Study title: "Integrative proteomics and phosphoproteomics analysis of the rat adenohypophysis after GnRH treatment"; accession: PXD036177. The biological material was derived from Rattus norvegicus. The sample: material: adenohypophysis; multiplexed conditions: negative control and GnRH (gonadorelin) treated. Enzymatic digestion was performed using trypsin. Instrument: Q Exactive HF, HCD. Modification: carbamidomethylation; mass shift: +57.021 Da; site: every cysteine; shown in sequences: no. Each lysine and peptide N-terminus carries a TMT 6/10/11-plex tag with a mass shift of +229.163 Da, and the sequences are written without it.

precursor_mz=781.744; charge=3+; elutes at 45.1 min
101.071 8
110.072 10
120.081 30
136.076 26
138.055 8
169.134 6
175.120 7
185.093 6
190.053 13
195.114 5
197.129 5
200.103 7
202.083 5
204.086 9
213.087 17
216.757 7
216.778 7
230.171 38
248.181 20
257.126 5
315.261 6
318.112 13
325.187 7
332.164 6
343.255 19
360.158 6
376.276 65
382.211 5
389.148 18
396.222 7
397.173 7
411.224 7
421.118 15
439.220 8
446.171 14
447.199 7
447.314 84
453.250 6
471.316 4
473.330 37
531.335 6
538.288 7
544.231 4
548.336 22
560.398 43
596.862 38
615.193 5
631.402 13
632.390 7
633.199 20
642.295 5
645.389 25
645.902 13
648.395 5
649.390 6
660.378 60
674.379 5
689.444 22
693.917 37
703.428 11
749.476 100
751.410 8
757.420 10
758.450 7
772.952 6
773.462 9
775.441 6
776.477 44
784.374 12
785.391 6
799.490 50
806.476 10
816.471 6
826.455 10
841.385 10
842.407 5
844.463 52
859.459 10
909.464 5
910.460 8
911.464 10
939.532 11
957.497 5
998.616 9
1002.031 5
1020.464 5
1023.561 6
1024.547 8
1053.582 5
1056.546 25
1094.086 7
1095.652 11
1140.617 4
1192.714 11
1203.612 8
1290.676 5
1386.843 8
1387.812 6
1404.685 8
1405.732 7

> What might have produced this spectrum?
  LSTEPSPDFSNYSEIAK, probability 99%

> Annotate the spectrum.
447.314 y2, 376.276 y1, 660.378 b4, 844.463 b6, 776.477 y5, 560.398 y3, 230.171 tag ion, 120.081 imm(F), 136.076 imm(Y), 1056.546 b8, 689.444 y4, 343.255 b1, 939.532 y6, 826.455 b6-H2O, 1203.612 b9, 1404.685 b11, 397.173 internal PSPD, 531.335 b3, 315.261 a1, 785.391 y12-NH3(2+), 816.471 a6, 360.158 internal PDF, 1053.582 y7, 1140.617 y8

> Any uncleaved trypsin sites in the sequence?
Count: 0.

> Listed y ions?
y1, y2, y3, y4, y5, y6, y7 and y8.

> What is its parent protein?
Reticulon-4 (Rtn4, Q9JK11), residues 684 to 700.